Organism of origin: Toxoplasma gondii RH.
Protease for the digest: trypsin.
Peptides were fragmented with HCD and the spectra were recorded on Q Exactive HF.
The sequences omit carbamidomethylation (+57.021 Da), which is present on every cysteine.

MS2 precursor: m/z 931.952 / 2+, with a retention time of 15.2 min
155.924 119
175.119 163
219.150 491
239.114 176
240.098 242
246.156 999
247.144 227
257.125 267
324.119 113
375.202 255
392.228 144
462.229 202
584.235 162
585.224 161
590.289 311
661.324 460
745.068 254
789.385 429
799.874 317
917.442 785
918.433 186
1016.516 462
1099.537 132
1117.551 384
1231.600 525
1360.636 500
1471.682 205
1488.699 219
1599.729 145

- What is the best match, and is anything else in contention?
  FVQQENTVQQAQTDAR
P(correct): 0.99

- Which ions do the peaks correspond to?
  175.119 [y1]; 246.156 [y2]; 462.229 [y4]; 590.289 [y5]; 661.324 [y6]; 789.385 [y7]; 917.442 [y8]; 1016.516 [y9]; 1117.551 [y10]; 1231.600 [y11]; 1360.636 [y12]; 1488.699 [y13]; 247.144 [b2]; 375.202 [b3]; 1099.537 [y10-H2O]; 1471.682 [y13-NH3]; 799.874 [y14-H2O(2+)]; 1599.729 [b14-H2O]; 219.150 [a2]; 257.125 [int(QQ)]

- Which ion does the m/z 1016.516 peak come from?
  m/z 1016.516: y9, the last 9 residues (VQQAQTDAR), charge 1+.

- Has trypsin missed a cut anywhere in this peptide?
  No missed cleavages.

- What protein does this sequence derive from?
  Alveolin domain containing intermediate filament IMC10 (BN1205_025290, B6KJB9), residues 530 to 545.

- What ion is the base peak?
  That's y2 at m/z 246.156, in other words the last 2 residues (AR), charge 1+.